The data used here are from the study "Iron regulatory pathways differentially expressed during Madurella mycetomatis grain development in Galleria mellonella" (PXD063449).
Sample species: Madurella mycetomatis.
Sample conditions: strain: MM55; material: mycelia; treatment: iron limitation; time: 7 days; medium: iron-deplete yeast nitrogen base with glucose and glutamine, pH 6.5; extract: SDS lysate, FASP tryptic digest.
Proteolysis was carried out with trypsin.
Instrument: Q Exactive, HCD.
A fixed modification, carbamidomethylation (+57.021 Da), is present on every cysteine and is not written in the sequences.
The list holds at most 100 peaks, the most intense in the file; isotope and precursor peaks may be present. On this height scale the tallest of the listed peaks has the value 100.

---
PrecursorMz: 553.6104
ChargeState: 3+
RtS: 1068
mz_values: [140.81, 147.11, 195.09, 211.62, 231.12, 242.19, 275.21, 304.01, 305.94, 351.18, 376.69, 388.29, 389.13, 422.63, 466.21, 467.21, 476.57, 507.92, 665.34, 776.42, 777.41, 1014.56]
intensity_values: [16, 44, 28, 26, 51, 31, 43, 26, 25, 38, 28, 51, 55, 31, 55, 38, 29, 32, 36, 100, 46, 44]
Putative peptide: AKHGGVDAM(ox)SADDLKK
Confidence in the match: probable
Formula: C68H115N21O25S
Calculated mass: 1657.8094 Da
Mass error: +0.0 ppm
Explained intensity: 47%
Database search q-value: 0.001
Taxon: Madurella mycetomatis
Observed mass: 1657.809 Da
Residues the ladder does not order: A1-D7, A8-M9, S10-D13
Matched peaks:
147.11 → y1 +K
275.21 → y2 +K
388.29 → y3 +L
776.42 → y7
665.34 → b7
351.18 → HGGV internal
389.13 → SADD internal
777.41 → y7+i